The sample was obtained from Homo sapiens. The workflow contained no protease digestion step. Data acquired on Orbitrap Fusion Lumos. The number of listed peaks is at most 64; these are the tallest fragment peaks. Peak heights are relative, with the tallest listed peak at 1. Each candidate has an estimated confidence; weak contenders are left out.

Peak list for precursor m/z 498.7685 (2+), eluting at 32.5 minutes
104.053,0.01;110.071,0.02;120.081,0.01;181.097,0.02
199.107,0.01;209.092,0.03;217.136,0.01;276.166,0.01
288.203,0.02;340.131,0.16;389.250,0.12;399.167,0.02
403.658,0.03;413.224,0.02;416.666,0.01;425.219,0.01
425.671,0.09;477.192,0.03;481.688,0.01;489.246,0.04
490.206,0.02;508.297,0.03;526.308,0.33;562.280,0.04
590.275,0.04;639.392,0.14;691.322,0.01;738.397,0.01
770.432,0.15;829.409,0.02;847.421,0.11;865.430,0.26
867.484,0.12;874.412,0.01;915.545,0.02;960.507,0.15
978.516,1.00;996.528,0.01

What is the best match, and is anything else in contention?
EPMLHTRL
Probability: 99%

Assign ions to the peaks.
y2 +RL 288.203
y3 +T 389.250
y4 +H 526.308
y5 +L 639.392
y6 +M 770.432
y7 +P 867.484
b7 865.430
y4-H2O 508.297
b2-H2O 209.092
b3-H2O 340.131
b5-H2O 590.275
b6-H2O 691.322
b7-H2O 847.421
a2 199.107
precursor 996.528
imm. M 104.053
imm. H 110.071